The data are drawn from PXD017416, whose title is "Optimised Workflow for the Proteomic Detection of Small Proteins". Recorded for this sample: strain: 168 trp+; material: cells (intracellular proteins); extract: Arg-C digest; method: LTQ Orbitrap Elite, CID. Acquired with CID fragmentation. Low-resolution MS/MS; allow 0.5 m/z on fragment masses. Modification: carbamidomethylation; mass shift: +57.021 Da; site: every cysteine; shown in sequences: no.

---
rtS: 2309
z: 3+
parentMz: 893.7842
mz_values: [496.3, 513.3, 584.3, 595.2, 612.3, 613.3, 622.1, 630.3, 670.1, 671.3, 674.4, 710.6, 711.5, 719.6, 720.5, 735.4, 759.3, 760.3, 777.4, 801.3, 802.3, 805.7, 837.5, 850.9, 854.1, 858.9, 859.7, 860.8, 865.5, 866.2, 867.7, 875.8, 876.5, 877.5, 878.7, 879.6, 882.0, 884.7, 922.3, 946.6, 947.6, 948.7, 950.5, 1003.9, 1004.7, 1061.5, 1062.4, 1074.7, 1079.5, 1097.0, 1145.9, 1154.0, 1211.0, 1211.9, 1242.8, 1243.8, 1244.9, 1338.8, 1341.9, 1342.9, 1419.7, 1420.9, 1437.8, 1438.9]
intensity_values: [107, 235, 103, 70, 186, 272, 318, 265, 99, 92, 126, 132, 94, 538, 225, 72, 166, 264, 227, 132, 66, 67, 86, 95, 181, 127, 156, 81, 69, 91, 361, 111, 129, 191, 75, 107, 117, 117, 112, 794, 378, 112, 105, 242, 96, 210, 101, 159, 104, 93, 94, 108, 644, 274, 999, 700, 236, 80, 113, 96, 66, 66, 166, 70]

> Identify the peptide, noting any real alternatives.
MKNNADYIEMKVPAQPEYVGIIR [high]

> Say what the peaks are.
* 622.1 = y11++
* 670.1 = b11++
* 674.4 = b6+
* 710.6 = b12-H2O++
* 719.6 = b12++
* 720.5 = y6+
* 735.4 = y13++
* 801.3 = y14++
* 837.5 = b7+
* 865.5 = y15++
* 867.7 = b15++
* 922.3 = y16++
* 946.6 = y8+
* 947.6 = y8+ 13C
* 950.5 = b8+
* 1003.9 = y17++
* 1061.5 = y18++ or b9-H2O+
* 1074.7 = y9+
* 1079.5 = b9+
* 1145.9 = y10+
* 1154.0 = y20++
* 1211.0 = y21++
* 1242.8 = y11+
* 1243.8 = y11+ 13C
* 1338.8 = b11+
* 1341.9 = y12+
* 1342.9 = y12+ 13C
* 1419.7 = b12-H2O+
* 1420.9 = b12-H2O+ 13C
* 1437.8 = b12+
* 1438.9 = b12+ 13C

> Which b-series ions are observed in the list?
b6, b7, b8, b9, b11, b12 and b15.

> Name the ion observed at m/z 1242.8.
It is y11+ at m/z 1242.8: the last 11 residues (PAQPEYVGIIR), charge 1+.

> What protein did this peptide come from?
Serine-protein kinase RsbW (rsbW, P17904), residues 1 to 23.